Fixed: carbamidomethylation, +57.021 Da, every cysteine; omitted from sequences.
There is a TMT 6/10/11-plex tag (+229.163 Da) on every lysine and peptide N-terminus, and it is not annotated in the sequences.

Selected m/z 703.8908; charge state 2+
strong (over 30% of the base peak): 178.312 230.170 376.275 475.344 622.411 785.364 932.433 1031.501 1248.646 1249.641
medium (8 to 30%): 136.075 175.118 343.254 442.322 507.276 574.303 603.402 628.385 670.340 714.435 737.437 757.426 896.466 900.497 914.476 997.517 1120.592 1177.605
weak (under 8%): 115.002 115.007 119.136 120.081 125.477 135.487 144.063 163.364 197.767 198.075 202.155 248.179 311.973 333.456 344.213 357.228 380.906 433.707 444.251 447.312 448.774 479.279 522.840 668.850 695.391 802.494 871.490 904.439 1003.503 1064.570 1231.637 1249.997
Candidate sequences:
#1 GGYYDFVK	very high, 99%
Theoretical neutral mass: 1405.7647 Da
Mass error: +1.6 ppm
Backbone bonds with an ion: 7 of 7
Neutral mass: 1405.767 Da
Order not fixed by the main ion series: none
Annotation: immonium F = 120.081, immonium Y = 136.075, intact tag = 230.170, b2 = 344.213, y1 = 376.275, y2 = 475.344, a3 = 479.279, b3 = 507.276, y3 = 622.411, b4 = 670.340, y4 = 737.437, b5 = 785.364, y5 = 900.497, a6 = 904.439, b6 = 932.433, a7 = 1003.503, b7 = 1031.501, y7 = 1120.592

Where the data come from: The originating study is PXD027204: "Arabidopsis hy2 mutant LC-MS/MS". The sample comes from Arabidopsis thaliana. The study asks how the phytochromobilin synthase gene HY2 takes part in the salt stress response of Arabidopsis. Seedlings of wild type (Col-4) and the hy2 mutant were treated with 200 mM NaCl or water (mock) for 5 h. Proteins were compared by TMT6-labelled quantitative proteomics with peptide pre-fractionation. Experimental condition: strain: Col-4; material: seedlings; genotype: wild type; medium: half-strength Murashige and Skoog, 1% sucrose, agar; fraction: 5. Digestion enzyme: trypsin. Mass spectrometer Orbitrap Fusion Lumos, fragmentation HCD.